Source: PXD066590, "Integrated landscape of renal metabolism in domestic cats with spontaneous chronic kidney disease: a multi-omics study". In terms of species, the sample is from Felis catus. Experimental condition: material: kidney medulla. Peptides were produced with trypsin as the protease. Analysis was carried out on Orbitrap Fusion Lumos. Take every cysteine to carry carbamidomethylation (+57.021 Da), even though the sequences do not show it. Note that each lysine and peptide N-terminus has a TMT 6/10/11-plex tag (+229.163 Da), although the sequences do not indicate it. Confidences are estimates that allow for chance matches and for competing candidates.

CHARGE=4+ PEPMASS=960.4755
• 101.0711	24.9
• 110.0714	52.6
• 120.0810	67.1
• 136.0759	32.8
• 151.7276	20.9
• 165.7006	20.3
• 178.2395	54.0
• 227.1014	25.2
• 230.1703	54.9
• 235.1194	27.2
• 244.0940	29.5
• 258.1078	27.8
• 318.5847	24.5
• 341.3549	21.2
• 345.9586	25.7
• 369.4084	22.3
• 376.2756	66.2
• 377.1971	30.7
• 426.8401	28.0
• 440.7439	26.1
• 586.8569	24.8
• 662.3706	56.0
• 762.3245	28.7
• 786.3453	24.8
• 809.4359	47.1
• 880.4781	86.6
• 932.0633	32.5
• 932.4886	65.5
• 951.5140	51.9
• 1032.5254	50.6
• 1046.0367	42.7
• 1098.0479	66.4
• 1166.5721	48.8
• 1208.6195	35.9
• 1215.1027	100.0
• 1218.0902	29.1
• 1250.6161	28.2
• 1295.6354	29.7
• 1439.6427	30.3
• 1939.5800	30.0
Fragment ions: y3 = 377.20 | y13++ = 932.49 | y15++ = 1032.53 | y16++ = 1098.05 | y17++ = 1166.57 | y18++ = 1215.10 | y19++ = 1250.62 | b4 = 662.37 | b5 = 809.44 | b6 = 880.48 | b7 = 951.51 | b9 = 1208.62 | internal PH = 235.12 | internal DQ = 244.09 | internal QE = 258.11 | imm Q = 101.07 | imm H = 110.07 | imm F = 120.08 | cleaved tag = 230.17
First choice: VAFDFAAQEMAPHMAEWDQKELFPVDAMR (90%)
PTMs: only the fixed ones | Intensity explained: 60% | Cleavages seen: 12 of 28 | Protein: Acyl-CoA dehydrogenase family member 8 (ACAD8, A0ABI7XAX1) | Residues: 51-79 | Organism: Felis catus | Neutral mass: 3837.873 Da | Order taken from the database: V1-D4, Q8-E9, A15-E16, W17-D26, A27-R29